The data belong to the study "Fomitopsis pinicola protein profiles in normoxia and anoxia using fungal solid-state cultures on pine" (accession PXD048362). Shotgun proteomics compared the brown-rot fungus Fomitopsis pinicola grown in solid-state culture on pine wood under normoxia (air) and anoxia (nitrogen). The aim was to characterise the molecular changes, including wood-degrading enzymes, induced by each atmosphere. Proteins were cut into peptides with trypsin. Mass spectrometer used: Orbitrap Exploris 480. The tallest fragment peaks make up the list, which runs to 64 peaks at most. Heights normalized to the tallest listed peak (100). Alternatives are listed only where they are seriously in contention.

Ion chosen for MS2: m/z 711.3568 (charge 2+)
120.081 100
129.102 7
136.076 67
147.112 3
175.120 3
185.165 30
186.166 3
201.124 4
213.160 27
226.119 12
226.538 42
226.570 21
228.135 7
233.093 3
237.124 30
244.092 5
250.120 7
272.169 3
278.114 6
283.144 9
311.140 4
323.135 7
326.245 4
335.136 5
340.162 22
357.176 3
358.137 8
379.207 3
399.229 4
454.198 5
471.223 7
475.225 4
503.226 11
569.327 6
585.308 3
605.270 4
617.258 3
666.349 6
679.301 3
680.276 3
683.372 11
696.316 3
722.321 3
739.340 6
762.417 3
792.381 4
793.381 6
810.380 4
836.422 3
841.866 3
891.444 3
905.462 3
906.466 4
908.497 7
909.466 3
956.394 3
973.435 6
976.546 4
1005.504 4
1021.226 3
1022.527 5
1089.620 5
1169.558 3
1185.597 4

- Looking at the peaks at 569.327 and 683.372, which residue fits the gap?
  The residue mass of asparagine (N) is 114.043, which matches the gap of 114.045.

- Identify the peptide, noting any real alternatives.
  LVLNENPQNYFA
Chance of being right: 99%

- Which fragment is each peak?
  y2 (237.124), y6 (739.340), b2 (213.160), b3 (326.245), b5 (569.327), b6 (683.372), b8 (908.497), b9 (1022.527), b10 (1185.597), y6-NH3 (722.321), b6-NH3 (666.349), b7-H2O (762.417), b9-NH3 (1005.504), a2 (185.165), internal PQ (226.119), internal LN (228.135), internal NE (244.092), internal NY-CO (250.120), internal NY (278.114), internal YF-CO (283.144), internal YF (311.140), internal NPQ (340.162), internal LNE (357.176), internal NEN (358.137), internal LNEN (471.223), internal PQNY (503.226), F immonium (120.081), Y immonium (136.076), a2 isotope (186.166)

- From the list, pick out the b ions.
  b2, b3, b5, b6, b8, b9 and b10.

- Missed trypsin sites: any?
  Missed cleavages: none.

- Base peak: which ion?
  The peak at m/z 120.081 is F immonium: the immonium ion of phenylalanine.